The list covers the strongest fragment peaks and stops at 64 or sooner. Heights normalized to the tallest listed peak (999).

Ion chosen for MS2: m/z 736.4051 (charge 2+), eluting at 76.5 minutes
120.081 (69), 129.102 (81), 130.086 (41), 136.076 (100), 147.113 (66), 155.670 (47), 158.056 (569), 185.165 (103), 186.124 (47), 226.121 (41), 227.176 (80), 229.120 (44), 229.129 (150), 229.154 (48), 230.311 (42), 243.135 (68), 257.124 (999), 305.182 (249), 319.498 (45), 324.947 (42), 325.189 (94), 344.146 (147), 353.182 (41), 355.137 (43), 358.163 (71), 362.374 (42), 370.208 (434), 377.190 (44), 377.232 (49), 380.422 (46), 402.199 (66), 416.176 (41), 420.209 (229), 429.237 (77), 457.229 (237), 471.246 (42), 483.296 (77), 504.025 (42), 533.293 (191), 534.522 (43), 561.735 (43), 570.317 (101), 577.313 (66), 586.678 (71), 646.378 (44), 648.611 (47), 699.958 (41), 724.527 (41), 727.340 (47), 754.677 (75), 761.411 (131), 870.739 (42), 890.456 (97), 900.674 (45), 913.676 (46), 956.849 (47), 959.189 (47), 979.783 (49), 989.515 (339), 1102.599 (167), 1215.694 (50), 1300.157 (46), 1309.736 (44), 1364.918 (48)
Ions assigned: 147.113 (y1 +K), 305.182 (y3 +TG), 420.209 (y4 +D), 533.293 (y5 +I), 646.378 (y6 +I), 761.411 (y7 +D), 989.515 (y9 +VE), 1102.599 (y10 +I), 1215.694 (y11 +L), 158.056 (b1 +[Carbamyl]-N), 257.124 (b2 +V), 370.208 (b3 +L), 483.296 (b4 +I), 129.102 (y1-H2O), 130.086 (y1-NH3), 186.124 (y2-H2O), 402.199 (y4-H2O), 353.182 (b3-NH3), 229.129 (a2), 227.176 (int(LI)), 229.120 (int(VE)), 344.146 (int(VED)), 358.163 (int(EDI)), 457.229 (int(IVED)), 471.246 (int(EDII))
Sequences that fit:
1. [Carbamyl]-NVLIVEDIIDTGK | 99%
Chemical formula: C64H110N16O23
Precursor error: +1.8 ppm
Share of listed intensity explained: 68%
Cleavages seen: 10 of 12
Source protein: Hypoxanthine-guanine phosphoribosyltransferase (HPRT1, P00492)
Species: Homo sapiens
Observed mass: 1470.796 Da

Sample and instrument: Sample: Homo sapiens. Sample details: clinical group: histologically normal; time: adult; material: monocytes; extract: basic reversed-phase peptide fractionation; method: basic reversed-phase fractionation, LTQ Orbitrap Elite; fraction: 11. Peptides were produced with trypsin as the protease. For these spectra the fragmentation method was HCD.